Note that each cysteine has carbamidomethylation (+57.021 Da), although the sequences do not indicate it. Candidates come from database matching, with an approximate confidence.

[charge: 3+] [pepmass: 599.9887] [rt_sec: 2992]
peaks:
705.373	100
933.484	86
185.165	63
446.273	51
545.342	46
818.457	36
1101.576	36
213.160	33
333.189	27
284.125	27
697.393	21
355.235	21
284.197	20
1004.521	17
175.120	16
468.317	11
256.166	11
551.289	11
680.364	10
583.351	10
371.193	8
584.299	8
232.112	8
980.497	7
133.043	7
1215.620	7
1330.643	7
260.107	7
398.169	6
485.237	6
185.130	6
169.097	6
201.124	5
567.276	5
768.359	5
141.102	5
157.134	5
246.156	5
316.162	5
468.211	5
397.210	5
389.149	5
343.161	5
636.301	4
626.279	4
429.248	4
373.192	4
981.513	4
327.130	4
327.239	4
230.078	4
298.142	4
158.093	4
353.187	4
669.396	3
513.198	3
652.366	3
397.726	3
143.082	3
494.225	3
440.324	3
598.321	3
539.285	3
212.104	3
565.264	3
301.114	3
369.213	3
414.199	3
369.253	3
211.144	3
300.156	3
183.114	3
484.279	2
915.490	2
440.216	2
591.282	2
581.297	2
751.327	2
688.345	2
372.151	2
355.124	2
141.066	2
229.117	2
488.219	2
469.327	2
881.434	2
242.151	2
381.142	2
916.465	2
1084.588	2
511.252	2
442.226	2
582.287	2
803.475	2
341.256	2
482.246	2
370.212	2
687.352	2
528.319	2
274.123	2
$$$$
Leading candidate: VIAAIDNPADICVISAR
ID confidence: 0.99
Formula: C77H132N22O25S
Calculated monoisotopic mass: 1796.9455 Da
Bonds covered: 15 of 16
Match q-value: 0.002
Protein: Small ribosomal subunit protein uS2 (RPS0, A0A2H3HG08)
Taxon: Gibberella zeae
Observed mass: 1796.944 Da
Stretches of unproven order: V1-I2
Peaks accounted for: 133.043 (Imm-C(cam)); 141.102 (int. PA-28); 143.082 (int. AA); 157.134 (int. IA-28); 158.093 (y1-17); 169.097 (int. PA); 175.120 (y1); 183.114 (int. IS-18); 185.130 (int. IA); 185.165 (a2); 201.124 (int. IS); 212.104 (int. NP); 213.160 (b2); 229.117 (int. ID); 230.078 (int. DN); 232.112 (int. CV-28); 246.156 (y2); 256.166 (int. IAA); 260.107 (int. CV); 274.123 (int. IC); 284.125 (int. PAD); 284.197 (b3); 300.156 (int. AID); 316.162 (y3-17); 327.130 (int. DNP); 327.239 (a4); 333.189 (y3); 343.161 (int. IDN); 353.187 (y6(2+)); 355.235 (b4); 369.253 (int. IAAI); 371.193 (int. AAID); 373.192 (int. ICV); 389.149 (int. DIC); 397.210 (int. PADI); 398.169 (int. DNPA); 414.199 (int. AIDN); 429.248 (y4-17); 440.216 (int. IDNP); 440.324 (a5); 446.273 (y4); 468.317 (b5); 488.219 (int. DICV); 528.319 (y5-17); 545.342 (y5); 551.289 (y10(2+)); 583.351 (b6); 669.396 (a7); 680.364 (b7-17); 688.345 (y6-17); 697.393 (b7); 705.373 (y6); 818.457 (y7); 916.465 (y8-17); 933.484 (y8); 1004.521 (y9); 1101.576 (y10); 1215.620 (y11); 1330.643 (y12)

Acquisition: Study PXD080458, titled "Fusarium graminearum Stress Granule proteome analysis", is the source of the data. The sample originates from Fusarium graminearum. Sample details: extract: stress granule-enriched fraction. Proteins were proteolysed with trypsin. Tandem mass spectra were obtained on Q Exactive.